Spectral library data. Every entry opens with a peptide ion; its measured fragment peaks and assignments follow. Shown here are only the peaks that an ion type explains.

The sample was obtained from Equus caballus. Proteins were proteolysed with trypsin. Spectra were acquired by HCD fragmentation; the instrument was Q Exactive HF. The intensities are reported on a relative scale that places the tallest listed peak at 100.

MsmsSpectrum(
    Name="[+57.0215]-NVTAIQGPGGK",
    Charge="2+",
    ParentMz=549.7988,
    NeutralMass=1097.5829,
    m_z=[129.10, 130.09, 144.08, 147.11, 172.07, 187.11, 204.13, 243.15, 271.14, 358.21, 415.23, 526.26, 543.29, 656.37, 727.41, 828.46],
    ab=[58, 16, 35, 17, 33, 15, 19, 100, 26, 37, 63, 33, 22, 23, 24, 84],
    assignment=["y1-H2O", "y1-NH3", "a1", "y1", "b1", "y2-NH3", "y2", "a2", "b2", "y4", "y5", "y6-NH3", "y6", "y7", "y8", "y9"]
)
Certainty: 0.90

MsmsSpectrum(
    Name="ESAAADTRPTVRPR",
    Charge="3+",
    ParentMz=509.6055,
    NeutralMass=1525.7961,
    m_z=[102.06, 159.08, 175.12, 189.09, 199.07, 217.08, 270.11, 272.17, 413.90, 437.58, 482.80, 483.29, 491.80, 503.60, 549.31, 584.83, 611.84, 620.35, 647.36, 655.87, 699.38],
    ab=[35, 21, 27, 26, 34, 20, 21, 22, 16, 29, 16, 52, 85, 100, 23, 28, 21, 48, 20, 21, 29],
    assignment=["a1", "internal-SA", "y1", "a2", "b2-H2O", "b2", "b3-H2O", "y2", "y11+++", "y12+++", "y8-H2O++", "y8-NH3++", "y8++", "precursor-H2O+++", "y9++", "y10++", "y11-NH3++", "y11++", "y12-NH3++", "y12++", "y13++"]
)
Certainty: 0.99

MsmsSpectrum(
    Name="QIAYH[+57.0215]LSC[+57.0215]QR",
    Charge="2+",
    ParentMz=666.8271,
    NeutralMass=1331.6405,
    m_z=[101.07, 110.07, 136.08, 175.12, 214.15, 224.14, 242.15, 295.18, 296.16, 308.17, 313.19, 358.15, 429.21, 463.21, 510.74, 546.26, 550.24, 602.80, 653.30, 657.82, 658.32, 663.32, 670.33, 766.39, 840.38, 857.40, 1020.47, 1091.50],
    ab=[7, 10, 25, 22, 61, 11, 22, 16, 7, 10, 21, 10, 55, 11, 26, 31, 64, 15, 21, 49, 100, 83, 8, 8, 7, 71, 36, 65],
    assignment=["a1", "H immonium", "Y immonium", "y1", "a2", "b2-H2O", "b2", "b3-H2O", "b3-NH3", "internal-H[+57.0215]L", "b3", "internal-YH[+57.0215]", "y6++", "y3", "y7++", "y8++", "y4", "y9++", "b5-NH3", "precursor-H2O++", "precursor-NH3++", "y5", "b5", "b6-NH3", "y6-NH3", "y6", "y7", "y8"]
)
Certainty: 0.90